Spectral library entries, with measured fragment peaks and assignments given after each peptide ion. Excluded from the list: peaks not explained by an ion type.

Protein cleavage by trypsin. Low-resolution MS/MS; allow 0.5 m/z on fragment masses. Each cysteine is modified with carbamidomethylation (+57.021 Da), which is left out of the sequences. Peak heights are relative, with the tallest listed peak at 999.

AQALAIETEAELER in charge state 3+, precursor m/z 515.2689
m/z 200.20 I 187 [b2+]
m/z 304.15 I 208 [y2+]
m/z 384.32 I 144 [b4+]
m/z 417.20 I 476 [y3+]
m/z 424.51 I 302 [y7++]
m/z 455.39 I 576 [b5+]
m/z 464.40 I 148 [b9++]
m/z 488.83 I 999 [y8++]
m/z 545.37 I 149 [y9++]
m/z 546.38 I 528 [y4+]
m/z 568.46 I 679 [b6+]
m/z 569.47 I 157 [b6+ iso1]
m/z 617.44 I 948 [y5+]
m/z 618.49 I 235 [y5+ iso1]
m/z 621.08 I 142 [b12++]
m/z 697.50 I 545 [b7+]
Confidence: near certain, 99%